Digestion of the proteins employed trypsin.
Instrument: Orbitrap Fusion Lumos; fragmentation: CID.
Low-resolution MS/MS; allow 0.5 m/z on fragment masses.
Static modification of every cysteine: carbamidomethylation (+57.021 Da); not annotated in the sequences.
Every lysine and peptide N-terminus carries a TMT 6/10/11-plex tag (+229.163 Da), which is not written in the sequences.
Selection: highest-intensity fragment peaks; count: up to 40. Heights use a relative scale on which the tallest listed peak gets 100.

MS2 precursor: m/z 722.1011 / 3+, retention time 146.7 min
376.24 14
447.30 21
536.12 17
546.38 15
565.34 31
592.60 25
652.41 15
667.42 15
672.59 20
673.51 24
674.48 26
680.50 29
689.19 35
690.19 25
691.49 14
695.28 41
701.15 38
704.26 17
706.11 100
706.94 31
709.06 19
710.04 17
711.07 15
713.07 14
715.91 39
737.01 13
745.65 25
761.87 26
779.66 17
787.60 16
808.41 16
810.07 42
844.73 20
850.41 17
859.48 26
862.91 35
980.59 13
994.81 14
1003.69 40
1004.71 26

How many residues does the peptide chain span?
A total of 14 residues.

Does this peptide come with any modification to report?
No, none.

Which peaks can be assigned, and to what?
y1 +K: 376.24
y2 +A: 447.30
y3 +V: 546.38
y4 +Q: 674.48
b7++: 565.34
b11++: 810.07
b12++ +V: 859.48
b10-H2O++: 737.01
b9-H2O++ or y11-H2O++: 680.50
y11++ or b9++: 689.19
y5 or b3: 787.60

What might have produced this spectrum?
1. AKEVGADFTIQVAK | firm, 99%

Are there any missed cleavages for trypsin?
1 left uncut: after K2.